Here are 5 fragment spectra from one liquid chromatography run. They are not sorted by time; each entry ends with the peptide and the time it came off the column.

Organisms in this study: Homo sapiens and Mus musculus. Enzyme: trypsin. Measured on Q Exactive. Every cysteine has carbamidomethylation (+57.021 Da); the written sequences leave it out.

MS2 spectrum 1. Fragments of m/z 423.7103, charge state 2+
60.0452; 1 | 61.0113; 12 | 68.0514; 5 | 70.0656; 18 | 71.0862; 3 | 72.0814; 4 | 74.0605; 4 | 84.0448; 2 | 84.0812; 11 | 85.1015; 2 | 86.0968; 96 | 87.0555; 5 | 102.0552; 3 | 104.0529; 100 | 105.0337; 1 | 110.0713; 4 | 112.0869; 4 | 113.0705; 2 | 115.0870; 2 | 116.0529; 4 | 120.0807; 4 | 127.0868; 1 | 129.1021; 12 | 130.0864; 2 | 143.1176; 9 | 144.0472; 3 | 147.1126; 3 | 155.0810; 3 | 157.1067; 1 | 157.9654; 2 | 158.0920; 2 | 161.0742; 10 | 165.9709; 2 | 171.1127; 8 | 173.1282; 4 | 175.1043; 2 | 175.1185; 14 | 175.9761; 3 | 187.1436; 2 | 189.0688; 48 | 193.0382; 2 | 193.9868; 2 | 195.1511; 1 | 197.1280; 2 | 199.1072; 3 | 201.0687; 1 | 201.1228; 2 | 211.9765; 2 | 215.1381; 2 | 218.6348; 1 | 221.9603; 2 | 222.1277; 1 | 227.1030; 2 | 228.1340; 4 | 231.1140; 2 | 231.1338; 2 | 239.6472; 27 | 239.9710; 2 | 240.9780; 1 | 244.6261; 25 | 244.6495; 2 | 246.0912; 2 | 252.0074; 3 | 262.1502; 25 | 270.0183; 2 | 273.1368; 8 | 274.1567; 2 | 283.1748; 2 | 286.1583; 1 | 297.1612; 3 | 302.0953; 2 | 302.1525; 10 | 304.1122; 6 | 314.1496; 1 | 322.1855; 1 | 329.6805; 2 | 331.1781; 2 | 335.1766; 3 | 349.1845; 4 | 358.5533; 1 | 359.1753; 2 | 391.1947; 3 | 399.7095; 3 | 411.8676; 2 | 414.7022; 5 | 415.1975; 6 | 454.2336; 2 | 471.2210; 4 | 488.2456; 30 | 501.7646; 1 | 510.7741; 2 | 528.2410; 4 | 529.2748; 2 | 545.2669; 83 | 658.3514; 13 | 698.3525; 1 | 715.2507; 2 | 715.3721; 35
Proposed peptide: MGLGPESR
Confidence in the match: confident
What each peak is:
ion	m/z
M immonium	104.0529
L/I immonium	86.0968
y5	545.2669
b2	189.0688
y7	715.3721
y4	488.2456
y2	262.1502
y4 2+	244.6261
P immonium	70.0656
y1	175.1185
y6	658.3514
a2	161.0742
b3	302.1525
internal GL-CO	143.1176
y5 2+	273.1368
internal GL	171.1127
p-NH3 2+	415.1975
p-H2O 2+	414.7022
internal GLG	228.1340
y7-H2O 2+	349.1845
y5-NH3	528.2410
y4-NH3	471.2210
R-NH3 immonium	112.0869
internal GP	155.0810
y3	391.1947
E immonium	102.0552
internal PE-CO	199.1072
y6 2+	329.6805
internal PE	227.1030
a4	331.1781
y1-NH3	158.0920
E-H2O immonium	84.0448
b4	359.1753
a3	274.1567
internal GP-CO	127.0868
S immonium	60.0452
y7-NH3	698.3525
y1-H2O	157.1067
Retention time: 49.6 min

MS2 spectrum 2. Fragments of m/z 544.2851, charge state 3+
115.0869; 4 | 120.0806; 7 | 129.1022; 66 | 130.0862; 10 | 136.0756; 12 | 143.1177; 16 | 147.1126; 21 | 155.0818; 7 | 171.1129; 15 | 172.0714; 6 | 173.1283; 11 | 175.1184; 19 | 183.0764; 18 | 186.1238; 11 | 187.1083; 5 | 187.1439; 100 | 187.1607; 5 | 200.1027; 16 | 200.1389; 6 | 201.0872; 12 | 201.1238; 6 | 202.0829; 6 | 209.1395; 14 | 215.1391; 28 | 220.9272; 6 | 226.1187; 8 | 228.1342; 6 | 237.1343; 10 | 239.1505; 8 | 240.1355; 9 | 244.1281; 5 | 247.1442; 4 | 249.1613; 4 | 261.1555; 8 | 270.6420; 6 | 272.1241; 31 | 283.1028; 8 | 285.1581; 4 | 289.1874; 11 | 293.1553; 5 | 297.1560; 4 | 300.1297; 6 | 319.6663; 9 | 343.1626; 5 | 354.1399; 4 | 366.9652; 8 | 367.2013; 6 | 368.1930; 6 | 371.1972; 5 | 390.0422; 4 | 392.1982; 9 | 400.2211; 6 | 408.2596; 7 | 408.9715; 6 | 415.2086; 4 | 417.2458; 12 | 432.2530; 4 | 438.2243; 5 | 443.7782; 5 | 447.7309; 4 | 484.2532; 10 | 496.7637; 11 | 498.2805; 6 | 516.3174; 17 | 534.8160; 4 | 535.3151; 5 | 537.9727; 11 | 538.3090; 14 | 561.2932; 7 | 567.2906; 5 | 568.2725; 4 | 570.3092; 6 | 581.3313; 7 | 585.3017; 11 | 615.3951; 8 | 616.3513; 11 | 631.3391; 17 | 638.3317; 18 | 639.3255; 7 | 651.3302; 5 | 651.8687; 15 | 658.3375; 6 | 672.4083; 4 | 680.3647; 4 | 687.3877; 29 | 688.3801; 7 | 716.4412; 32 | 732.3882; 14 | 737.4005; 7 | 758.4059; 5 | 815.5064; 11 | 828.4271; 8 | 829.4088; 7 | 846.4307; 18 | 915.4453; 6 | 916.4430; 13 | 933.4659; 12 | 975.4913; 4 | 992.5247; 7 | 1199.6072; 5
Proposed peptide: TIAQGNLSNTDVQAAK
Confidence in the match: confident
What each peak is:
ion	m/z
a2	187.1439
y1-H2O	129.1022
b2	215.1391
y1	147.1126
y8	846.4307
y5	516.3174
y6	631.3391
y7	732.3882
y9-NH3	916.4430
y4	417.2458
y9	933.4659
b6	585.3017
y3	289.1874
y1-NH3	130.0862
y8-H2O	828.4271
y8-NH3	829.4088
y2-NH3	201.1238
internal QGN	300.1297
y9-H2O	915.4453
y4-NH3	400.2211
y2-H2O	200.1389
y12-H2O	1199.6072
b6-H2O	567.2906
internal DVQ	343.1626
b7-H2O	680.3647
b6-NH3	568.2725
y8-NH3 2+	415.2086
internal GNL	285.1581
Likely also present: HVGKTDPGTVFVMNK (3+, m/z 543.95): b2 237.1343, y2 261.1555, y3 392.1982, y5 638.3317, y6 737.4005, y9 992.5247
Retention time: 65.0 min

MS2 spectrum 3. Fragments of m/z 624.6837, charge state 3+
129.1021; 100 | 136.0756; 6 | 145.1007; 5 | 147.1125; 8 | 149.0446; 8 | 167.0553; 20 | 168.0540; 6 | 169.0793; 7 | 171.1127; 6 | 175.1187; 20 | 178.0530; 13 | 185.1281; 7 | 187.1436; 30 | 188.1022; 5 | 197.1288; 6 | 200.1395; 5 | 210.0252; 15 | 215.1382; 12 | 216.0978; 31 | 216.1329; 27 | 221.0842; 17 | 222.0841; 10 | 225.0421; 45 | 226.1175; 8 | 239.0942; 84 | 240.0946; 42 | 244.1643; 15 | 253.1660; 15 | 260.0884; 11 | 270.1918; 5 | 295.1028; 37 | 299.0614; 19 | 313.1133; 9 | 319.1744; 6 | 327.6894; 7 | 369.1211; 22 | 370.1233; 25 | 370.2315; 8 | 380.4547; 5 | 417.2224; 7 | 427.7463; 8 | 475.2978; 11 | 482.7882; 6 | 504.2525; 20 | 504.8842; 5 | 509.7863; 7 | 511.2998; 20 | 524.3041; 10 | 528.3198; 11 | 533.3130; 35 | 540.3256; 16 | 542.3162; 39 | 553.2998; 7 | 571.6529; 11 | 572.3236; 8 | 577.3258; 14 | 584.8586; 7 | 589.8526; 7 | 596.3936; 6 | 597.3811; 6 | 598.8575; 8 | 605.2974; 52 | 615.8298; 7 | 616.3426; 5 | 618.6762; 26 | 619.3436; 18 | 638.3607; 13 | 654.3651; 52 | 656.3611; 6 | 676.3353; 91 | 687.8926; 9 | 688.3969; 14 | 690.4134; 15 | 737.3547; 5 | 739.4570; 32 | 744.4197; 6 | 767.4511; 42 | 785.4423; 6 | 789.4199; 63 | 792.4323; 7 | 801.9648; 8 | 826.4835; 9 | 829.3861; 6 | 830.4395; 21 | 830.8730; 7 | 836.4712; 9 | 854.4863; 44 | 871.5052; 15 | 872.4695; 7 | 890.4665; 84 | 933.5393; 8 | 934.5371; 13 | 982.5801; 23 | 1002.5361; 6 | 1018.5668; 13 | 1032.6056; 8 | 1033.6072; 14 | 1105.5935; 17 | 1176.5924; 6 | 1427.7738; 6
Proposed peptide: IRAAQNISKTIATSQNR
Confidence in the match: confident
What each peak is:
ion	m/z
y6	676.3353
y8	890.4665
y7	789.4199
b6	654.3651
y5	605.2974
b8	854.4863
b7	767.4511
b10 2+	542.3162
b10-H2O 2+	533.3130
a7	739.4570
internal SQ	216.0978
internal TI-CO	187.1436
internal SK	216.1329
p-H2O 3+	618.6762
b9	982.5801
y4	504.2525
y1	175.1187
y10	1105.5935
b5	540.3256
b2-NH3	253.1660
y9	1018.5668
internal TI	215.1382
b8-H2O	836.4712
a8	826.4835
b11 2+	598.8575
b8 2+	427.7463
internal IA	185.1281
b6 2+	327.6894
y9 2+	509.7863
y3	417.2224
b11-H2O 2+	589.8526
y10 2+	553.2998
internal TI-H2O	197.1288
b9-H2O 2+	482.7882
b6-NH3 2+	319.1744
internal SQ-CO	188.1022
b2	270.1918
Retention time: 59.3 min

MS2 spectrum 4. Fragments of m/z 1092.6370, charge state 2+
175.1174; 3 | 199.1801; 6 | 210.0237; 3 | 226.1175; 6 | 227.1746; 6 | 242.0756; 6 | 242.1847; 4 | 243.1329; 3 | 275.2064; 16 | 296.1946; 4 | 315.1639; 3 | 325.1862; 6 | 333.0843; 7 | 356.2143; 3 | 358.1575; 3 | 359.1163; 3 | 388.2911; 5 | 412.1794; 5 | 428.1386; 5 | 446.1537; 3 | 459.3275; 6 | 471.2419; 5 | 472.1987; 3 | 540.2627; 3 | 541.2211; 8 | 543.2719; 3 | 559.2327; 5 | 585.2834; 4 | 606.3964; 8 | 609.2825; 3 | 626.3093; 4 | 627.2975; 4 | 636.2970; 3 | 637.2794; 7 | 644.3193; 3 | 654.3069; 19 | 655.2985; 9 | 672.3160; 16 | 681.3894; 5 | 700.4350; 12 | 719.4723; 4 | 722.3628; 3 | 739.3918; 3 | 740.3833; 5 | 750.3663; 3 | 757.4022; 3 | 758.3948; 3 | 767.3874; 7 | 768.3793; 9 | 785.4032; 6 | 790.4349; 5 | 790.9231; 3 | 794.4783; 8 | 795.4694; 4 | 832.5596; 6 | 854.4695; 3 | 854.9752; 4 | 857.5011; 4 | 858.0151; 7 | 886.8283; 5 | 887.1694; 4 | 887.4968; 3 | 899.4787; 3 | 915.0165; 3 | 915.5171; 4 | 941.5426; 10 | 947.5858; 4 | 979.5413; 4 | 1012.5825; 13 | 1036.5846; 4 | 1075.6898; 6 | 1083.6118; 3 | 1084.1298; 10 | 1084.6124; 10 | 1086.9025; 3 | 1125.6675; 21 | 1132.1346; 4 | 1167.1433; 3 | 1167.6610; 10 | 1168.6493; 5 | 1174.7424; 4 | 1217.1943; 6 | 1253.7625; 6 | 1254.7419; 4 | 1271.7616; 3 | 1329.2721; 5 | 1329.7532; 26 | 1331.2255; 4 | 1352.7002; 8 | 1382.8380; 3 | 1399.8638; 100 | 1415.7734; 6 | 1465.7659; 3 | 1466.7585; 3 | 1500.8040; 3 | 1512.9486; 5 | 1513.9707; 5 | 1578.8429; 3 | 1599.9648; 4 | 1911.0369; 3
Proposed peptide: ILEDNSIPQVKDIIFAIKK
Confidence in the match: confident
What each peak is:
ion	m/z
y12	1399.8638
b6-H2O	654.3069
y2	275.2064
b6	672.3160
y12 2+	700.4350
p-NH3 2+	1084.1298
b6-NH3	655.2985
b7-NH3	768.3793
y5	606.3964
b12	1352.7002
b7-H2O	767.3874
b2	227.1746
b7	785.4032
y9	1075.6898
y4	459.3275
y7	832.5596
internal PQ	226.1175
internal PQV	325.1862
a2	199.1801
y3	388.2911
y13	1512.9486
internal PQVKDI	681.3894
b4	471.2419
b5	585.2834
internal IK	242.1847
y6	719.4723
y17 2+	979.5413
y16 2+ M+1	915.5171
b15-NH3 2+	854.9752
y8	947.5858
y10	1174.7424
y14	1599.9648
y15 2+	857.5011
b15-H2O 2+	854.4695
y12-NH3	1382.8380
a7	757.4022
b13 M+1	1466.7585
internal LE	243.1329
internal LED	358.1575
b14	1578.8429
b3	356.2143
b13	1465.7659
p-H2O 2+	1083.6118
internal EDN	359.1163
internal LEDN	472.1987
a6	644.3193
y16 2+	915.0165
internal NSI	315.1639
Retention time: 130.7 min

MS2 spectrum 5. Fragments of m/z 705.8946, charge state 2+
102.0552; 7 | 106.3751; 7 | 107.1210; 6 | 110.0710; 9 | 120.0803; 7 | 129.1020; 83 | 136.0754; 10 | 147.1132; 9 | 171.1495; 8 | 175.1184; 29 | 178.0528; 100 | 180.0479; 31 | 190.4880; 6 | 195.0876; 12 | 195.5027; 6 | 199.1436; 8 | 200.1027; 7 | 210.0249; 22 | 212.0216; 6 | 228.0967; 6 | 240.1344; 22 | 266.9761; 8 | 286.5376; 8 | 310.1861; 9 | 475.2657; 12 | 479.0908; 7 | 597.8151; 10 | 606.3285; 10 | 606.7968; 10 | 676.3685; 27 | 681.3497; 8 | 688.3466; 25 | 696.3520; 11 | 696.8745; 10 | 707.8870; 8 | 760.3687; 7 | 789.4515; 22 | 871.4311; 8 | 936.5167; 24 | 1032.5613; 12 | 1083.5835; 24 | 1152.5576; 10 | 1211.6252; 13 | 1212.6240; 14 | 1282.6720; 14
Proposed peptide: KAQFFLGTTNKR
Confidence in the match: confident
What each peak is:
ion	m/z
y1	175.1184
y6	676.3685
y9	1083.5835
y8	936.5167
y7	789.4515
y10 M+1	1212.6240
y11	1282.6720
y10	1211.6252
b4	475.2657
p-H2O 2+	696.8745
y10 2+	606.3285
y10-NH3 2+	597.8151
b3-H2O	310.1861
F immonium	120.0803
Retention time: 56.8 min